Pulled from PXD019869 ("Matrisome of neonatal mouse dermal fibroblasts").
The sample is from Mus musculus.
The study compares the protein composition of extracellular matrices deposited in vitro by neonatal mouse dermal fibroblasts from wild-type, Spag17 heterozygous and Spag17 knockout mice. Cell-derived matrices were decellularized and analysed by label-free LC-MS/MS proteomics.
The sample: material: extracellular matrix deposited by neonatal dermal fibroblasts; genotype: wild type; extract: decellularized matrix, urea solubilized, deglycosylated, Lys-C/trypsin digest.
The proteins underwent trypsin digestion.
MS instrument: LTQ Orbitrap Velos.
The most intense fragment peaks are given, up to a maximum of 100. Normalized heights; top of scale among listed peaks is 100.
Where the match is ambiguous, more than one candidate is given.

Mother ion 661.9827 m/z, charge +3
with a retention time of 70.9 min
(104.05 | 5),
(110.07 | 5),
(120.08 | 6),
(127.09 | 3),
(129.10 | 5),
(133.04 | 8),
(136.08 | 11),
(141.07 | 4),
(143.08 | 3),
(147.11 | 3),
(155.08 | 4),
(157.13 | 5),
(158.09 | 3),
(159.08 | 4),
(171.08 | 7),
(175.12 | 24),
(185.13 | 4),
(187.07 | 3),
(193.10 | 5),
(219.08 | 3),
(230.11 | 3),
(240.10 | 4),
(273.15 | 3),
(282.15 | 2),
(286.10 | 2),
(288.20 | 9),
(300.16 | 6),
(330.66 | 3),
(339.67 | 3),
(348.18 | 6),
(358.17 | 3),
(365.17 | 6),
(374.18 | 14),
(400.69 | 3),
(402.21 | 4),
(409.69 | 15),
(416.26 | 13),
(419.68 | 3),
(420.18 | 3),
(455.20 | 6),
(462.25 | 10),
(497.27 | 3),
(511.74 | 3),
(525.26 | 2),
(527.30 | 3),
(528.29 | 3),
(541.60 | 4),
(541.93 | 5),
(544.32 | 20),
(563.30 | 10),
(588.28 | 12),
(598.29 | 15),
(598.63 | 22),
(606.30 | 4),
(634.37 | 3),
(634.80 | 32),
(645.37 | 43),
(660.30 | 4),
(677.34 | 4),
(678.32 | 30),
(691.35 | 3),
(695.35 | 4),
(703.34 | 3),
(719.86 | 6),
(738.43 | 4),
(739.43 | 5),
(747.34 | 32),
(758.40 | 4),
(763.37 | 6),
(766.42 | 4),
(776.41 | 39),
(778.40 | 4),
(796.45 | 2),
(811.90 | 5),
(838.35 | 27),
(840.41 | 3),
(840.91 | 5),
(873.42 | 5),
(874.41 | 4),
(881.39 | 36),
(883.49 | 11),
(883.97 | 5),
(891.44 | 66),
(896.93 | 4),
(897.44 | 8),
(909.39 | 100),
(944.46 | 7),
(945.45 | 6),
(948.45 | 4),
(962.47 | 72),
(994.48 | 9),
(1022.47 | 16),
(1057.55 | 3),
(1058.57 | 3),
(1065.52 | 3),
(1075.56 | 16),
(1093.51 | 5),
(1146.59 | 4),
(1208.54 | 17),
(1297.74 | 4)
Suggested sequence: RGTFTDC(cam)ALAN(deam)MTQQIR
Conf.: 0.99
Modified residues: carbamidomethylation on C7 and deamidation on N11 | Formula: C81H134N26O28S2 | Theoretical neutral mass: 1982.9302 Da | Precursor mass error: -2.0 ppm | Bonds covered: 14 of 16 | From protein: Collagen alpha-2(VI) chain (Col6a2, Q02788) | Residues: 145-161 | Precursor neutral mass: 1982.926 Da | Order not fixed by the main ion series: R1-T3
Interpreted peaks:
mz,ion
104.05,Imm-M
120.08,Imm-F
133.04,Imm-C(cam)
141.07,int(GT-H2O)
157.13,int(AL-CO)
158.09,b3^2
159.08,int(GT)
175.12,y1
185.13,int(AL)
187.07,int(AN(deam))
230.11,int(TQ)
273.15,b5-H2O^2
282.15,b5^2
288.20,y2
300.16,int(LAN(deam))
330.66,b6-H2O^2
339.67,b6^2
358.17,int(TQQ)
416.26,y3
419.68,b7^2
420.18,b7^2 isotope
455.20,b8^2
462.25,b4
511.74,b9^2
527.30,y4-NH3
544.32,y4
563.30,b5
645.37,y5
678.32,b6
758.40,y6-H2O
776.41,y6
838.35,b7
873.42,y7-H2O
874.41,y7-NH3
881.39,a8
891.44,y7
909.39,b8
944.46,y8-H2O
945.45,y8-NH3
962.47,y8
994.48,a9
1022.47,b9
1057.55,y9-H2O
1065.52,a10
1075.56,y9
1093.51,b10
1146.59,y10
1208.54,b11